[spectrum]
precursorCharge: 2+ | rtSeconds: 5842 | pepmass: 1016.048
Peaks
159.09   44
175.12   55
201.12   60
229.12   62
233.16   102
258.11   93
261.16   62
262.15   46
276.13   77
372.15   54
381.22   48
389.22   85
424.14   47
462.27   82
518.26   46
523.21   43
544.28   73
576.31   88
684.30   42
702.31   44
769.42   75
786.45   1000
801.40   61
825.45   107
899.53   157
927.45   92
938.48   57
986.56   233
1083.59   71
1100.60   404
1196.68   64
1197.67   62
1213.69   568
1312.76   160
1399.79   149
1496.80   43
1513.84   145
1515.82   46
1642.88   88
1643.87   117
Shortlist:
- LFQENSVLNSLPLNSLSR	very strong
Modifications: none
Chemical formula: C89H147N25O29
Calculated monoisotopic mass: 2030.0797 Da
Matched intensity: 83%
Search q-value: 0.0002
Source protein: Renin receptor (Atp6ap2, Q6AXS4)
Position in protein: 159-176
Species: Rattus norvegicus
Precursor neutral mass: 2030.081 Da
Stretches of unproven order: L1-F2, P12-L13, S15-L16
Ion assignments: 175.12 -> y1+, 201.12 -> int(SL), 233.16 -> a2+, 258.11 -> int(QE), 261.16 -> b2+, 262.15 -> y2+, 276.13 -> int(FQ), 372.15 -> int(QEN), 389.22 -> b3+, 462.27 -> y4+, 518.26 -> b4+, 576.31 -> y5+, 702.31 -> b6-NH3+, 769.42 -> y7-NH3+, 786.45 -> y7+, 899.53 -> y8+, 986.56 -> y9+, 1083.59 -> y10-NH3+, 1100.60 -> y10+, 1213.69 -> y11+, 1312.76 -> y12+, 1399.79 -> y13+, 1496.80 -> y14-NH3+, 1513.84 -> y14+, 1642.88 -> y15+, 1643.87 -> y15+ 13C

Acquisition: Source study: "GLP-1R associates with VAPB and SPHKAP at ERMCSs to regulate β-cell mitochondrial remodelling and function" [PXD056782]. The sample analysed here came from Rattus norvegicus. Sample details: material: beta cell line (insulinoma cells); extract: anti-FLAG co-immunoprecipitate, on-bead tryptic digest. Proteins were proteolysed with trypsin. Acquisition details: instrument Q Exactive, fragmentation HCD.